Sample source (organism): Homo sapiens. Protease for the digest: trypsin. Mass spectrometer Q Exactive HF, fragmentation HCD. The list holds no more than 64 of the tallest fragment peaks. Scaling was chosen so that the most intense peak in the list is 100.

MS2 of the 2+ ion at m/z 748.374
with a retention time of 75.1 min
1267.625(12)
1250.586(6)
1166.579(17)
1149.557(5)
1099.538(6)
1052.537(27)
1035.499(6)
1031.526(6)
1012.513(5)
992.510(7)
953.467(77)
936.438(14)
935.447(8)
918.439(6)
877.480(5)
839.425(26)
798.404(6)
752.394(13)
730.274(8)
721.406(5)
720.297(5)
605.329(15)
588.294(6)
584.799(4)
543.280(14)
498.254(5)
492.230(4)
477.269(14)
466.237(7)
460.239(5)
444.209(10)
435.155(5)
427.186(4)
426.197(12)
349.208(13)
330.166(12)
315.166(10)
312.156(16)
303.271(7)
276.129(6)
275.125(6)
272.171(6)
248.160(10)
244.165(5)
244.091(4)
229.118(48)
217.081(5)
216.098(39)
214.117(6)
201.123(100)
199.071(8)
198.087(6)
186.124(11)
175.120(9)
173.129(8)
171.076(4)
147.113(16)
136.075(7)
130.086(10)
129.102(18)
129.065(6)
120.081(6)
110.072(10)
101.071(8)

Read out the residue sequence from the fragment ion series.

Precursor record: m/z 748.374 | charge 2+ | neutral mass 1494.733 Da.

y series | from C-terminus | start H2O + H+ (19.018):
y1 147.113: +128.095 = K
y2 248.160: +101.047 = T
y3 349.208: +101.048 = T
y4 477.269: +128.061 = Q
y5 605.329: +128.060 = Q
y6 752.394: +147.065 = F
y7 839.425: +87.031 = S
y8 953.467: +114.042 = N
y9 1052.537: +99.070 = V
y10 1166.579: +114.042 = N
y11 1267.625: +101.046 = T
Step from the last y ion to MH+: 228.12 = a gap consistent with D + L/I, or E + V

Series: b; read from: N-terminus; start: a proton (1.007):
b2 229.118: +228.111 = a gap consistent with D + L/I, or E + V, or M + P
b3 330.166: +101.048 = T
b4 444.209: +114.043 = N
b5 543.280: +99.071 = V

The steps fix <gap 228.111>TNVNSFQQTTK, where a mass stands for residues that they leave open.

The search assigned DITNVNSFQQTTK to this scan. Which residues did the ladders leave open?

228.111: DI, 228.111 by calculation
The whole peptide comes to 1494.731 Da, against 1494.733 measured.

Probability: 0.99
Peaks accounted for: 101.071 imm Q | 120.081 imm F | 129.102 y1-H2O | 130.086 y1-NH3 | 147.113 y1 | 186.124 internal-NV-CO | 198.087 internal-TN-H2O | 201.123 a2 | 214.117 internal-NV | 216.098 internal-TN | 229.118 b2 | 248.160 y2 | 312.156 b3-H2O | 315.166 internal-TNV | 330.166 b3 | 349.208 y3 | 426.197 b4-H2O | 427.186 b4-NH3 | 444.209 b4 | 460.239 y4-NH3 | 477.269 y4 | 543.280 b5 | 588.294 y5-NH3 | 605.329 y5 | 752.394 y6 | 839.425 y7 | 936.438 y8-NH3 | 953.467 y8 | 1052.537 y9 | 1149.557 y10-NH3 | 1166.579 y10 | 1267.625 y11